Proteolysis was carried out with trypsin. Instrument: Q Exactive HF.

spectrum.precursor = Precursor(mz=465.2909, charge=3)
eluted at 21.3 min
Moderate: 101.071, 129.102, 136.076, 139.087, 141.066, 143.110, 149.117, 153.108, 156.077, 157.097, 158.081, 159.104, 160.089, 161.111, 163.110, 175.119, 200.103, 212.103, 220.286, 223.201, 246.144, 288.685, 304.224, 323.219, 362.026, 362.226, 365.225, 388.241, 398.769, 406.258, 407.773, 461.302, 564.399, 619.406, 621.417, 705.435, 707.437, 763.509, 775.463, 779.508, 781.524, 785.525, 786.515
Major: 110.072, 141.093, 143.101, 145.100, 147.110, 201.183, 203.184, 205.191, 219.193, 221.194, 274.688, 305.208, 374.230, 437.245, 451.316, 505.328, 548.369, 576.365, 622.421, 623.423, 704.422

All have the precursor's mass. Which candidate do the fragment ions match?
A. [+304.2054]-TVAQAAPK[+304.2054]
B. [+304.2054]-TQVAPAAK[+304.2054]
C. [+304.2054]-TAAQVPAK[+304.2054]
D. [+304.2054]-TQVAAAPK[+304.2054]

Answer: A
The counts of b and y ions that match are 9 for A, 3 for B, 4 for C and 7 for D.

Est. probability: 0.99
Ions assigned:
ion	m/z
y1	451.32
y2	548.37
y2++	274.69
y3	619.41
b1	406.26
b2	505.33
b3	576.37
b4	704.42
b5	775.46
immonium Q	101.07